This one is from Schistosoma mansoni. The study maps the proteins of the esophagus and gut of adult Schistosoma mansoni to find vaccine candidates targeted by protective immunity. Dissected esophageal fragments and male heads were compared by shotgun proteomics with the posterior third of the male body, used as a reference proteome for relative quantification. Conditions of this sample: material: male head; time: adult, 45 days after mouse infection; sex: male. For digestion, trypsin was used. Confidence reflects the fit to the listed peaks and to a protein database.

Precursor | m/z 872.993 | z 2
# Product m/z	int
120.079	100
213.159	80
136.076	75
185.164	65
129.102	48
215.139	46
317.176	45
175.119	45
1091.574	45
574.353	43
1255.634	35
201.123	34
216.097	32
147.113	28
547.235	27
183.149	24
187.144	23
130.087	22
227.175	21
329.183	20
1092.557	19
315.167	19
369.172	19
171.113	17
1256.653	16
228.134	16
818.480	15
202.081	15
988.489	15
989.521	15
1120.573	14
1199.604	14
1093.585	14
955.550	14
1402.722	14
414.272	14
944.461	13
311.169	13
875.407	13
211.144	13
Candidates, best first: {"VLLTNLGSEMISNLLK": "fairly high"}
PTMs: none
Chemical formula: C77H137N19O24S
Theoretical neutral mass: 1743.9805 Da
Share of listed intensity explained: 36%
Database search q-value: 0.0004
Measured neutral mass: 1743.971 Da
Peaks accounted for: y1-H2O 129.102 | y1-NH3 130.087 | y1 147.113 | a2 185.164 | b2 213.159 | internal-LTN-H2O 311.169 | internal-ISN 315.167 | internal-LTN 329.183 | y5 574.353 | y7 818.480 | y10 1091.574 | y13-NH3 1402.722